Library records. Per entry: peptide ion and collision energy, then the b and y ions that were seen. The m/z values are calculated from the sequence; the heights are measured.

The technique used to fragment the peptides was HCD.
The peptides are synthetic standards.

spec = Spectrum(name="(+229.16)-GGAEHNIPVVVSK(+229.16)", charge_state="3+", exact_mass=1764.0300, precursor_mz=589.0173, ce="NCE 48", mz=np.array([287.192, 341.180, 344.213, 376.276, 398.201, 415.250, 463.308, 544.293, 562.376, 661.445, 681.352, 760.513, 795.395, 857.566]), intensity=np.array([20, 460, 70, 120, 260, 230, 250, 999, 160, 110, 90, 20, 50, 50]), assignment=["b1", "b5++", "b2", "y1", "b6++", "b3", "y2", "b4", "y3", "y4", "b5", "y5", "b6", "y6"])

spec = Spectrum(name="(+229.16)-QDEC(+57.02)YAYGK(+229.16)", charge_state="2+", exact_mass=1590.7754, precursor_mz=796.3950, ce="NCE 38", mz=np.array([358.229, 376.276, 433.297, 473.256, 596.361, 602.298, 667.398, 762.329, 830.461, 990.492, 996.429, 1119.534, 1159.493, 1234.561]), intensity=np.array([380, 430, 509, 999, 609, 340, 430, 270, 200, 220, 440, 270, 210, 230]), assignment=["b1", "y1", "y2", "b2", "y3", "b3", "y4", "b4", "y5", "y6", "b6", "y7", "b7", "y8"])

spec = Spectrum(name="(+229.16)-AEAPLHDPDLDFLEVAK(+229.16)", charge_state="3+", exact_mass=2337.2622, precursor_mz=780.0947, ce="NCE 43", mz=np.array([301.207, 376.276, 424.745, 430.250, 447.313, 482.258, 501.287, 530.785, 546.381, 588.298, 598.340, 644.840, 675.424, 702.354, 711.424, 775.888, 788.508, 848.483, 935.576, 963.510, 1050.603, 1163.687, 1278.714, 1375.767]), intensity=np.array([150, 450, 170, 619, 629, 569, 999, 30, 360, 200, 460, 10, 320, 200, 979, 30, 170, 110, 100, 180, 60, 20, 10, 30]), assignment=["b1", "y1", "b6++", "b2", "y2", "b7++", "b3", "b8++", "y3", "b9++", "b4", "b10++", "y4", "b11++", "b5", "b12++", "y5", "b6", "y6", "b7", "y7", "y8", "y9", "y10"])

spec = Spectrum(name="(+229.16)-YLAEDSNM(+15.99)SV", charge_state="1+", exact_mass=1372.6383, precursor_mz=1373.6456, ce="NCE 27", mz=np.array([352.154, 393.234, 506.318, 577.355, 706.397, 797.298, 821.424, 868.335, 908.456, 981.419, 1022.499, 1169.535, 1256.567]), intensity=np.array([10, 220, 320, 320, 390, 20, 999, 30, 210, 50, 340, 220, 150]), assignment=["y3", "b1", "b2", "b3", "b4", "y7", "b5", "y8", "b6", "y9", "b7", "b8", "b9"])

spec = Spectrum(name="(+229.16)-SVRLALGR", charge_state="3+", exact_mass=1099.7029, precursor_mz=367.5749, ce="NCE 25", mz=np.array([173.116, 175.119, 208.634, 232.140, 265.176, 286.690, 317.202, 343.232, 345.224, 378.750, 392.761, 416.262, 435.292, 463.803, 529.346]), intensity=np.array([50, 270, 40, 300, 40, 809, 150, 90, 649, 140, 70, 999, 270, 639, 589]), assignment=["y3++", "y1", "y4++", "y2", "y5++", "b3++", "b1", "b4++", "y3", "b5++", "y7++", "y4", "b6++", "b7++", "y5"])

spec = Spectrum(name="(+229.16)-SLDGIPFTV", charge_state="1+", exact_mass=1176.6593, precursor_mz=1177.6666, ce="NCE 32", mz=np.array([219.134, 317.202, 430.286, 463.255, 545.313, 602.335, 715.419, 812.472, 959.540, 1060.588]), intensity=np.array([20, 100, 80, 70, 500, 889, 999, 50, 50, 30]), assignment=["y2", "b1", "b2", "y4", "b3", "b4", "b5", "b6", "b7", "b8"])

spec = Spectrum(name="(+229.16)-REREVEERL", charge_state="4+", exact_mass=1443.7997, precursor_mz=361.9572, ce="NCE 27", mz=np.array([258.161, 267.491, 288.203, 343.528, 386.542, 417.246, 546.288, 645.357]), intensity=np.array([799, 599, 400, 400, 400, 999, 599, 200]), assignment=["b2++", "b4+++", "y2", "b6+++", "b7+++", "y3", "y4", "y5"])

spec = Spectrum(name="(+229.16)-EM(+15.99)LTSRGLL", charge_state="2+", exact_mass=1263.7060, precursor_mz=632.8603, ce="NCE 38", mz=np.array([132.102, 245.186, 302.207, 359.213, 458.309, 482.260, 506.248, 510.771, 545.341, 567.313, 619.332, 646.388, 720.380, 759.472, 807.412, 906.508]), intensity=np.array([259, 200, 35, 999, 153, 282, 200, 141, 694, 212, 188, 317, 176, 306, 82, 71]), assignment=["y1", "y2", "y3", "b1", "y4", "b6++", "b2", "b7++", "y5", "b8++", "b3", "y6", "b4", "y7", "b5", "y8"])

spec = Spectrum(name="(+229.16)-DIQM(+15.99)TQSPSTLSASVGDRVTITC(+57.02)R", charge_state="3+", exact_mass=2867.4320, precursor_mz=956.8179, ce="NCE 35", mz=np.array([175.119, 335.150, 345.197, 436.197, 453.253, 458.281, 539.277, 549.281, 586.340, 632.327, 650.329, 667.846, 711.362, 733.375, 749.397, 767.904, 818.428, 834.423, 905.499, 910.470, 953.986, 962.481, 1018.016, 1020.526, 1049.513, 1060.528, 1068.539, 1110.062, 1160.586]), intensity=np.array([486, 69, 999, 111, 527, 458, 42, 69, 652, 42, 111, 83, 42, 139, 180, 42, 69, 42, 222, 250, 111, 83, 180, 42, 125, 333, 153, 153, 125]), assignment=["y1", "y2", "b1", "y3", "y7++", "b2", "y9++", "y4", "b3", "y11++", "y5", "y12++", "y13++", "b4", "y6", "y14++", "y15++", "b5", "y7", "y17++", "y18++", "b6", "y19++", "y8", "b7", "b18++", "y20++", "b19++", "b20++"])

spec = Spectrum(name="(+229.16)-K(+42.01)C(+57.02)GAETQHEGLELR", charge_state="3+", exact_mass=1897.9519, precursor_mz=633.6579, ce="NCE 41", mz=np.array([175.119, 200.642, 280.657, 288.203, 309.168, 344.686, 400.276, 417.246, 427.230, 459.731, 530.330, 560.306, 587.351, 617.328, 656.811, 688.365, 716.394, 817.408, 853.453, 918.455, 981.511, 1046.514]), intensity=np.array([769, 50, 90, 979, 130, 60, 729, 70, 140, 50, 80, 310, 999, 899, 40, 789, 719, 699, 400, 230, 40, 170]), assignment=["y1", "b1++", "b2++", "y2", "b3++", "b4++", "b1", "y3", "y7++", "b6++", "y4", "b2", "y5", "b3", "b9++", "b4", "y6", "b5", "y7", "b6", "y8", "b7"])

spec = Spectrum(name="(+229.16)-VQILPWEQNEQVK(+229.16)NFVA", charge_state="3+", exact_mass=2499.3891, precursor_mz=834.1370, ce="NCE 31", mz=np.array([189.123, 329.239, 457.297, 570.381, 683.465, 780.518, 807.493, 906.561, 966.597, 1026.088, 1034.620, 1083.110, 1095.640, 1156.644, 1163.662, 1223.699, 1277.705, 1337.741, 1405.764, 1466.784]), intensity=np.array([20, 30, 70, 250, 999, 30, 190, 90, 150, 80, 70, 50, 150, 30, 40, 50, 40, 20, 20, 20]), assignment=["y2", "b1", "b2", "b3", "b4", "b5", "y5", "y6", "b6", "b13++", "y7", "b14++", "b7", "b15++", "y8", "b8", "y9", "b9", "y10", "b10"])